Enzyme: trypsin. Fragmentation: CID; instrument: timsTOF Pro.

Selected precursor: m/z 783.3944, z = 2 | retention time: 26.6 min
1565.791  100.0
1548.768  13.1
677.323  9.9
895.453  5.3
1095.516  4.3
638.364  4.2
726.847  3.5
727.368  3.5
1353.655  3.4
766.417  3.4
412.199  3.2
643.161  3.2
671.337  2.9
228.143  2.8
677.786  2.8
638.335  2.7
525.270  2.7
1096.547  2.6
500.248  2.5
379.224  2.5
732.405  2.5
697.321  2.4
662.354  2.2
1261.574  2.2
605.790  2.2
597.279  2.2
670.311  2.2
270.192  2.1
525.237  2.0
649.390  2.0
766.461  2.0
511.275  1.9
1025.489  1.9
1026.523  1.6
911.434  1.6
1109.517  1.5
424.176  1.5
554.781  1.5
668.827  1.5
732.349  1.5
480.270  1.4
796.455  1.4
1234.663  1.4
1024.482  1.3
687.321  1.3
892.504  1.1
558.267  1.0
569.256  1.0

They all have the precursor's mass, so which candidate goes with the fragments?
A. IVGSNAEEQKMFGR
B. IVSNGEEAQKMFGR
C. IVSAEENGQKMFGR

A - IVGSNAEEQKMFGR.

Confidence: near certain
Marked peaks: 525.270 is b_6-NH3 | 638.335 is y_5 | 671.337 is b_7 | 677.323 is y_12^2+ | 687.321 is b_13-H2O^2+ | 726.847 is y_13^2+ | 766.417 is y_6 | 895.453 is y_7 | 1024.482 is y_8 | 1095.516 is y_9